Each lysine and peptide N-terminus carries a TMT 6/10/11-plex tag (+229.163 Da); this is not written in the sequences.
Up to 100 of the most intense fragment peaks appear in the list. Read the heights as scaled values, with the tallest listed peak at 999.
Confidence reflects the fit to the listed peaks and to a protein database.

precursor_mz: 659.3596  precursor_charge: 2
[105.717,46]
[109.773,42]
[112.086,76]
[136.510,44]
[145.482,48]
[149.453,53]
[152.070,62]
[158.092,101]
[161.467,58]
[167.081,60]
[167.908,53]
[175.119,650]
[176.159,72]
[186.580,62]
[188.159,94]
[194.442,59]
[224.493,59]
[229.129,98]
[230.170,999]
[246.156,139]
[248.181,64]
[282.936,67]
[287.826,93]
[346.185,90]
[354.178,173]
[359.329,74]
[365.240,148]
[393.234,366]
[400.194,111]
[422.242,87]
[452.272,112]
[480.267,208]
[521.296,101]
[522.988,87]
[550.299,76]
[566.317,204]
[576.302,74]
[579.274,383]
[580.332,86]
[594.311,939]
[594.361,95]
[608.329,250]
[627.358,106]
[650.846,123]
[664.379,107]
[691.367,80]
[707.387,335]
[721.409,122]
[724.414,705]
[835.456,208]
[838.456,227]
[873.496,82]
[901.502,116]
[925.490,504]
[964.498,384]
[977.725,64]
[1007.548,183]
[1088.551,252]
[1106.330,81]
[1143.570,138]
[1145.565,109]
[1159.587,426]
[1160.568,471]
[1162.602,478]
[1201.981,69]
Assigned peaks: 175.119 y1 +R, 246.156 y2 +A, 627.358 y6, 724.414 y7 +P, 838.456 y8 +N, 925.490 y9 +S, 393.234 b1 +Y, 480.267 b2 +S, 594.311 b3 +N, 691.367 b4 +P, 901.502 b6 +PI, 158.092 y1-17, 229.129 y2-17, 400.194 y4-17, 707.387 y7-17, 576.302 b3-18, 365.240 a1, 452.272 a2, 566.317 a3, 650.846 precursor-17^2, 422.242 internal NPPI, 550.299 internal PPINGA, 112.086 immonium R-17, 230.170 cleaved tag
Sequence: YSNPPINGAR (0.99)
Modified residues: only the fixed ones
Precursor error: +0.5 ppm
Bonds covered: 7 of 9
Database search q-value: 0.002
Species: Canis lupus
Observed mass: 1316.705 Da
Specificity: one end was not made by the enzyme

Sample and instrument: Source organism: Canis lupus familiaris. Sample conditions: strain: MDCK-II. Cleavage enzyme: trypsin. Spectrometer: Orbitrap Fusion Lumos.